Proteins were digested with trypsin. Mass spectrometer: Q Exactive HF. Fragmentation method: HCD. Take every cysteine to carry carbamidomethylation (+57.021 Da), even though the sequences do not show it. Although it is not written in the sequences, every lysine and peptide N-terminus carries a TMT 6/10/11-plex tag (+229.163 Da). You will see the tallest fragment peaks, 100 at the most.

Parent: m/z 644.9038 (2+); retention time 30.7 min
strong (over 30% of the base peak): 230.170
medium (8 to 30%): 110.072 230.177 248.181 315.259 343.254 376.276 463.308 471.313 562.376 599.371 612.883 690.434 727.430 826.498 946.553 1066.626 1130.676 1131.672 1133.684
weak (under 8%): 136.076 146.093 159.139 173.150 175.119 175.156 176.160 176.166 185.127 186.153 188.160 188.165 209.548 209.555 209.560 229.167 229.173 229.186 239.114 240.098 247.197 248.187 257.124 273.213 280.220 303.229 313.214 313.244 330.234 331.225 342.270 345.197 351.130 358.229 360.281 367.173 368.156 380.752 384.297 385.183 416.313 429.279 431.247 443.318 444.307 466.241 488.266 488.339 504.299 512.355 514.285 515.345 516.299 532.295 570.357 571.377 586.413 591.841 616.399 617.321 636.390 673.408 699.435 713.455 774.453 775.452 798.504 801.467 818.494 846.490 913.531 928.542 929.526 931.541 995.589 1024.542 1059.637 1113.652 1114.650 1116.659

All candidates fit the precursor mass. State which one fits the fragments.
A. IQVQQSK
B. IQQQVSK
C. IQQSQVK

B = IQQQVSK.

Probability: 0.99
Fragment annotation: 230.170 -> cleaved tag, 315.259 -> a1+, 343.254 -> b1+, 376.276 -> y1+, 385.183 -> internal QQQ, 443.318 -> a2+, 463.308 -> y2+, 471.313 -> b2+, 562.376 -> y3+, 571.377 -> a3+, 599.371 -> b3+, 636.390 -> parent-NH3++, 673.408 -> y4-NH3+, 690.434 -> y4+, 699.435 -> a4+, 727.430 -> b4+, 798.504 -> a5+, 801.467 -> y5-NH3+, 818.494 -> y5+, 826.498 -> b5+, 913.531 -> b6+, 928.542 -> y6-H2O+, 929.526 -> y6-NH3+, 946.553 -> y6+